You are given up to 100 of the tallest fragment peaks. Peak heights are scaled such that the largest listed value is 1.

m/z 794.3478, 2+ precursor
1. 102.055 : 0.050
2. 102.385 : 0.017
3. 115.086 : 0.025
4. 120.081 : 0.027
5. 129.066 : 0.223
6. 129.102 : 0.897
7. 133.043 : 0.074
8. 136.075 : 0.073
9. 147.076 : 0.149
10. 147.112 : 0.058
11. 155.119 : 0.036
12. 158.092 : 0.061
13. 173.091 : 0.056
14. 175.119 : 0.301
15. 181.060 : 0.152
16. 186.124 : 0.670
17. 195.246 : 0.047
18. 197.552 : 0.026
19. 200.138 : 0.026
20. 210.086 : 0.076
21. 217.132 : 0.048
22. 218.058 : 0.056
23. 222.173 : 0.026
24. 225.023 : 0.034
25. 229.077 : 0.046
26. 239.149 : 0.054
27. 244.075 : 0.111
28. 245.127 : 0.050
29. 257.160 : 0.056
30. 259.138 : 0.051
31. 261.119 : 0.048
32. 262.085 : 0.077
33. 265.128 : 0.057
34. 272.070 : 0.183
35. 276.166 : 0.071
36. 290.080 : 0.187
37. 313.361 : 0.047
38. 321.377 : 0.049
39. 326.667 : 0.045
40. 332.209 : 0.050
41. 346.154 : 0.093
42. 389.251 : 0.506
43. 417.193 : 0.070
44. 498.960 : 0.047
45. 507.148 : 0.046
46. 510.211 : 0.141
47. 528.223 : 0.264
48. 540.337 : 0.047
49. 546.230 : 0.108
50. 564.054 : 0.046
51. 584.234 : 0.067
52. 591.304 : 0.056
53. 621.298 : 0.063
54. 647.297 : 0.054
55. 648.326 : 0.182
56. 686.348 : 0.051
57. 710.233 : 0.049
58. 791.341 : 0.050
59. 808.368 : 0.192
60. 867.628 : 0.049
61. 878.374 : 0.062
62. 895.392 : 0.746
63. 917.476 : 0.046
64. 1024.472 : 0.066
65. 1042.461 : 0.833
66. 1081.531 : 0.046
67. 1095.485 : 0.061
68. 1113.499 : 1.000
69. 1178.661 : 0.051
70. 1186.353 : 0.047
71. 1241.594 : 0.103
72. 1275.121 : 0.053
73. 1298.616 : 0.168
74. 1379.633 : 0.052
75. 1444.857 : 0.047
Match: EC[Carbamidomethyl]GKAFSC[Carbamidomethyl]GSDLTR, probability 99%
Modified residues: carbamidomethylation on C2 and carbamidomethylation on C8
Error: -0.4 ppm
Explained intensity: 65%
Bonds covered: 11 of 13
Precursor neutral mass: 1586.681 Da
Residues the ladder does not order: E1-C2, S10-D11
Peak assignments: 175.119 -> y1 | 276.166 -> y2 | 389.251 -> y3 | 591.304 -> y5 | 648.326 -> y6 | 808.368 -> y7 | 895.392 -> y8 | 1042.461 -> y9 | 1113.499 -> y10 | 1241.594 -> y11 | 621.298 -> y11(2+) | 1298.616 -> y12 | 290.080 -> b2 | 546.230 -> b5 | 158.092 -> y1-17 | 259.138 -> y2-17 | 791.341 -> y7-17 | 878.374 -> y8-17 | 1095.485 -> y10-18 | 272.070 -> b2-18 | 528.223 -> b5-18 | 102.055 -> a1 | 262.085 -> a2 | 186.124 -> int(GK) | 200.138 -> int(KA) | 218.058 -> int(C[Carbamidomethyl]G) | 257.160 -> int(GKA) | 346.154 -> int(C[Carbamidomethyl]GK) | 417.193 -> int(C[Carbamidomethyl]GKA) | 120.081 -> imm. F | 133.043 -> imm. C(cam)

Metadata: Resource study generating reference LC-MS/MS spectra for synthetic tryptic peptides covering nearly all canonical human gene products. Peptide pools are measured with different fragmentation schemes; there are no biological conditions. The sample: run type: standard. Fragmentation was done with HCD. The peptides are synthetic standards.